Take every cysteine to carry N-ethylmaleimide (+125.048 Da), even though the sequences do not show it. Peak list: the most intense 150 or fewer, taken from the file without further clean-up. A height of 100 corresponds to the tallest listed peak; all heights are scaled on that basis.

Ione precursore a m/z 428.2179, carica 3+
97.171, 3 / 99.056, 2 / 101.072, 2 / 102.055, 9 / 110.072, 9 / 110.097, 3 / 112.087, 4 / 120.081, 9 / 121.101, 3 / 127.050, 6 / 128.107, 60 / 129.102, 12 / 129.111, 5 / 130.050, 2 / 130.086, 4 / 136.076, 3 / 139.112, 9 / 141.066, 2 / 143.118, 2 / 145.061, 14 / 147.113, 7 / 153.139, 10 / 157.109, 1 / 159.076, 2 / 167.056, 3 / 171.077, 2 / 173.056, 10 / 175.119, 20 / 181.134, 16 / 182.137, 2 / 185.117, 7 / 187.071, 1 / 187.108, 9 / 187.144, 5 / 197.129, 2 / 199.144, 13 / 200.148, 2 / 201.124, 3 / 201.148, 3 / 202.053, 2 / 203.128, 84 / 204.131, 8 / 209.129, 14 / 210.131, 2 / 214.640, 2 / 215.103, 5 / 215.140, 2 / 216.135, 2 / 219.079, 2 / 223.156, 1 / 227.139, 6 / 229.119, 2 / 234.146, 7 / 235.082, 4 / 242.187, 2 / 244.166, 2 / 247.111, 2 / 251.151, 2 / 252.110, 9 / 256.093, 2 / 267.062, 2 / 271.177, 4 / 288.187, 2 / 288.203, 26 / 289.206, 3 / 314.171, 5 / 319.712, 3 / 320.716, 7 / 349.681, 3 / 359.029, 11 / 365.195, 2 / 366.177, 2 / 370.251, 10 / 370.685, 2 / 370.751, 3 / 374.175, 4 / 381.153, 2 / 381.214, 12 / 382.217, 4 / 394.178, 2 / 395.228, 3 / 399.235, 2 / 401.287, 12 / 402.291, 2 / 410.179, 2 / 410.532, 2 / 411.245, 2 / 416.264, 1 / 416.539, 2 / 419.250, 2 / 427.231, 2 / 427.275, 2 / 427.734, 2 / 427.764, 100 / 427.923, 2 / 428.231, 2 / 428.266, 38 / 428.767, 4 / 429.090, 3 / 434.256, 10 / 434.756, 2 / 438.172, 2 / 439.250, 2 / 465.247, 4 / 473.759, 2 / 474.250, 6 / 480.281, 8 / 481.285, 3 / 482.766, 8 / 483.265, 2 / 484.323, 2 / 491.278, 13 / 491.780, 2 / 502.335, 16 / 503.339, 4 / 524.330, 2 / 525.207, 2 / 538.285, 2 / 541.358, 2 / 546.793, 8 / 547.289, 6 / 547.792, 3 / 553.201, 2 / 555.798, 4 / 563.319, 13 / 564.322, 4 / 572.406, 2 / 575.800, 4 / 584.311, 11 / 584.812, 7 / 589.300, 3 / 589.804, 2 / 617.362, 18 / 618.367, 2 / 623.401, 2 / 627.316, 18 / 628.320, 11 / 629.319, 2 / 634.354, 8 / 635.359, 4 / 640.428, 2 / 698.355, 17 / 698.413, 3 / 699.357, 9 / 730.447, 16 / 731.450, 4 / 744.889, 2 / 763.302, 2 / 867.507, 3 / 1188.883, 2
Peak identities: 175.119 is y(1), 288.203 is y(2), 401.287 is y(3), 201.148 is y(3)^2, 502.335 is y(4), 617.362 is y(5), 730.447 is y(6), 867.507 is y(7), 434.256 is y(7)^2, 491.278 is y(8)^2, 555.798 is y(9)^2, 584.311 is y(10)^2, 173.056 is b(2), 553.201 is b(5), 157.109 is y(1)-H2O, 271.177 is y(2)-NH3, 484.323 is y(4)-H2O, 482.766 is y(8)-NH3^2, 546.793 is y(9)-H2O^2, 575.800 is y(10)-NH3^2, 763.302 is b(7)-H2O, 145.061 is a(2), 525.207 is a(5), 365.195 is internal-NHL, 366.177 is internal-HLD, 381.153 is internal-ENH, 438.172 is internal-GENH, 102.055 is E immonium, 110.072 is H immonium, 112.087 is R-NH3 immonium, 289.206 is y(2) isotope, 402.291 is y(3) isotope, 434.756 is y(7)^2 isotope, 483.265 is y(8)-NH3^2 isotope, 491.780 is y(8)^2 isotope, 503.339 is y(4) isotope, 584.812 is y(10)^2 isotope, 618.367 is y(5) isotope, 731.450 is y(6) isotope
Proposed peptide: DGENHLDTLLR
Assignment confidence: almost certain
PTMs: none
Formula: C53H87N17O20
Mass error: +0.4 ppm
Intensity explained: 26%
Cleavages seen: 10 of 10
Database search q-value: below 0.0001
Residues whose order the peaks leave open: none

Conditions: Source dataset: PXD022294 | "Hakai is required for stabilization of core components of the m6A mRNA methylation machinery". The origin of the sample is Drosophila melanogaster. Experimental condition: strain: S2R+; material: cells; genotype: control knockdown (lacZ dsRNA). For digestion, trypsin was used. The spectra come from Q Exactive Plus, and fragmentation was by HCD.